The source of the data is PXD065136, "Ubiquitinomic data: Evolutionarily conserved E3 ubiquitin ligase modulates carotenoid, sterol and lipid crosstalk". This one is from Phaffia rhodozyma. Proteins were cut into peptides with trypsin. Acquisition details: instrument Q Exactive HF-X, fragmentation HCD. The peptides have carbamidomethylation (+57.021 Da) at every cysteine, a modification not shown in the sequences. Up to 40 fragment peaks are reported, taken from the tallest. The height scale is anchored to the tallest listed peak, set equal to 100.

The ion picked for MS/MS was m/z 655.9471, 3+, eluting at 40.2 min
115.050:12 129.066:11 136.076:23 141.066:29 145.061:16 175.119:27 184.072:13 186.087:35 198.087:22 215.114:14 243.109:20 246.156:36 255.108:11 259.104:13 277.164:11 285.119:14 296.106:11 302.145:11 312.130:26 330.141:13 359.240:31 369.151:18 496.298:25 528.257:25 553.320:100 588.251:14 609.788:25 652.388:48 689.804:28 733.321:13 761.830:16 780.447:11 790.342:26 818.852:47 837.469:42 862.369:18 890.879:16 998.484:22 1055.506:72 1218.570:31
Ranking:
- GGAGSGGGSCYGCGQ(+0.98)VGHLAR (confidence 0.40)
Neutral mass: 1964.819 Da
Assigned peaks:
553.320 y5
1055.506 y10
652.388 y6
818.852 y16^2+
246.156 y2
186.087 b3
1218.570 y11
359.240 y3
689.804 y12^2+
175.119 y1
312.130 b5-H2O
790.342 y15^2+
528.257 y10^2+
609.788 y11^2+
496.298 y4
136.076 immonium Y
998.484 y9
243.109 b4
862.369 y17^2+
369.151 b6-H2O
145.061 internal GS
890.879 y18^2+
761.830 y14^2+
215.114 a4
330.141 b5
733.321 y13^2+
259.104 internal GSGG
115.050 b2
129.066 internal GA
302.145 a5
277.164 y5^2+